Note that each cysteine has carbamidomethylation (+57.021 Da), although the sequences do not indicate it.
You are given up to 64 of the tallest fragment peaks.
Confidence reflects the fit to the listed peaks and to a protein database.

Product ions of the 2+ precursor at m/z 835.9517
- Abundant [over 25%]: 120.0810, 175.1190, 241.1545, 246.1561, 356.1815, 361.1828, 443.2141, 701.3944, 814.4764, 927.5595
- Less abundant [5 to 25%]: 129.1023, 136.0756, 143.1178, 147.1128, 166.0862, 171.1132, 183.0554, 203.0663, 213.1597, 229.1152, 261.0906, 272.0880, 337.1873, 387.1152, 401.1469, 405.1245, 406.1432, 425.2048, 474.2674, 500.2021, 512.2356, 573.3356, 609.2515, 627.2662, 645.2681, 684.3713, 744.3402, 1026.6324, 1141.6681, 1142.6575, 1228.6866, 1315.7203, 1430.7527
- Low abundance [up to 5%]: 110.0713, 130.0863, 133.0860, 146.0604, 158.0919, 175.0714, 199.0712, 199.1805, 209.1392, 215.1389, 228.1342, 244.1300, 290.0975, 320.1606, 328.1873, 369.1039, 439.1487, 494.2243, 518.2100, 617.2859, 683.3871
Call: (+27.99)-VIDSSDVLLQVLDAR
Reliability: very likely
Formula: C72H123N19O26
Precursor mass error: +0.1 ppm
Share of listed intensity explained: 69%
Bonds covered: 13 of 14
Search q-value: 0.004
Observed mass: 1669.889 Da
Residues whose order the peaks leave open: V1-I2
Identified fragments: 175.1190 y1, 246.1561 y2, 361.1828 y3, 474.2674 y4, 573.3356 y5, 701.3944 y6, 814.4764 y7, 927.5595 y8, 1026.6324 y9, 1141.6681 y10, 1228.6866 y11, 1315.7203 y12, 1430.7527 y13, 241.1545 b2, 356.1815 b3, 443.2141 b4, 645.2681 b6, 744.3402 b7, 158.0919 y1-NH3, 683.3871 y6-H2O, 684.3713 y6-NH3, 425.2048 b4-H2O, 512.2356 b5-H2O, 627.2662 b6-H2O, 213.1597 a2, 328.1873 a3, 175.0714 int SS, 203.0663 int DS, 228.1342 int QV, 272.0880 int DSS-H2O, 290.0975 int DSS, 405.1245 int DSSD

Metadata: Species listed for the study: Spodoptera frugiperda and Trichoplusia ni. The sample: strain: Sf21; material: cells; extract: tryptic peptides, high pH reversed-phase prefractionated; method: MaxQuant Andromeda peak list, HCD FTMS. Peptides were generated by digestion with trypsin. The software merged each recognised isotope cluster into one peak at charge 1.